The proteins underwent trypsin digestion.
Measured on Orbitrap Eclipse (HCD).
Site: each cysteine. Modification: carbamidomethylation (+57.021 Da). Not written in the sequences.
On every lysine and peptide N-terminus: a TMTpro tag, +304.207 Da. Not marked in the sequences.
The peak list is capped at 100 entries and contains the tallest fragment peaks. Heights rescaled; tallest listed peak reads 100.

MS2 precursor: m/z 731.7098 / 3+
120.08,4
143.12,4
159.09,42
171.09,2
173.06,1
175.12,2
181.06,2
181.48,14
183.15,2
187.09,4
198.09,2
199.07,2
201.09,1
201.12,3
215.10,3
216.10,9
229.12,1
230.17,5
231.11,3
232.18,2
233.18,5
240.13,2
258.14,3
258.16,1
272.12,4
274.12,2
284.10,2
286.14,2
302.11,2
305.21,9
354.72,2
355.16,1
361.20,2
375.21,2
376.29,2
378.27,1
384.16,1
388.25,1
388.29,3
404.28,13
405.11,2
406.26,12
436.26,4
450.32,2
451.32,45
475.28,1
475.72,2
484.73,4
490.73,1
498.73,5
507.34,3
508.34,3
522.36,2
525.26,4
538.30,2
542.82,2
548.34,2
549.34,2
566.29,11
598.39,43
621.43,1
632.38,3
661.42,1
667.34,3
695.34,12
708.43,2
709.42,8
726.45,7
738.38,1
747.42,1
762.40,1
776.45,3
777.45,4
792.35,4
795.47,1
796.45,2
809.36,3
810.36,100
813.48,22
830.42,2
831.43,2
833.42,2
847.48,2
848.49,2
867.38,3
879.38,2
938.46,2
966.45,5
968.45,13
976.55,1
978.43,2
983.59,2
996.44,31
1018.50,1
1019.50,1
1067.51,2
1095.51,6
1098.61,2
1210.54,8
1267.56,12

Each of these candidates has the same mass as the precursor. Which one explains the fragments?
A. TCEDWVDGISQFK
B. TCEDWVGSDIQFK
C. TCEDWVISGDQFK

A; TCEDWVDGISQFK.

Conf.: very high
Annotated peaks: 120.08 (immonium F); 159.09 (immonium W); 173.06 (internal DG); 198.09 (internal SQ-H2O); 201.12 (internal IS); 215.10 (internal VD); 216.10 (internal SQ); 240.13 (internal GIS-H2O); 258.14 (internal GIS); 272.12 (internal VDG); 274.12 (internal DW-CO); 286.14 (internal DGI); 302.11 (internal DW); 305.21 (tag ion); 378.27 (a1); 405.11 (internal CED); 406.26 (b1); 451.32 (y1); 538.30 (a2); 566.29 (b2); 598.39 (y2); 667.34 (a3); 695.34 (b3); 708.43 (y3-H2O); 709.42 (y3-NH3); 726.45 (y3); 792.35 (b4-H2O); 795.47 (y4-H2O); 796.45 (y4-NH3); 810.36 (b4); 813.48 (y4); 968.45 (a5); 978.43 (b5-H2O); 983.59 (y6); 996.44 (b5); 1067.51 (a6); 1095.51 (b6); 1098.61 (y7); 1210.54 (b7); 1267.56 (b8)